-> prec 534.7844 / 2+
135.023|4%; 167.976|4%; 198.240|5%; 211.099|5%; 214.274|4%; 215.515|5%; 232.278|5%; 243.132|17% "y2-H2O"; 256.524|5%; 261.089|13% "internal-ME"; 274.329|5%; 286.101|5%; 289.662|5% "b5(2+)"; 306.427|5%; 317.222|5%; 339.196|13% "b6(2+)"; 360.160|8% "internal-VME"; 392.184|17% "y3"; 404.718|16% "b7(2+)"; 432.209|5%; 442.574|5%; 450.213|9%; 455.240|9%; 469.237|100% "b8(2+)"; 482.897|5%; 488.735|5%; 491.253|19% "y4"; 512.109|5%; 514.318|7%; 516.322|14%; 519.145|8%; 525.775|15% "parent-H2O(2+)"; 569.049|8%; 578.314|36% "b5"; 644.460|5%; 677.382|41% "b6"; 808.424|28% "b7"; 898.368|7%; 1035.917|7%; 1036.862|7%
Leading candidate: NRHAVVMEL, fairly confident
Elemental formula: C45H77N15O13S
Monoisotopic mass: 1067.5546 Da
Precursor error: -0.3 ppm
Species: Homo sapiens
Neutral mass: 1067.554 Da
Order taken from the database: N1-V5

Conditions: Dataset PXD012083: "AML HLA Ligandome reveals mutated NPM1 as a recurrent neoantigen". Taxonomy: Homo sapiens. The sample: material: peripheral blood mononuclear cells; clinical group: acute myeloid leukemia; extract: HLA-bound peptides (immunoprecipitation). No protease was added before measurement. MS/MS fragmentation: CID.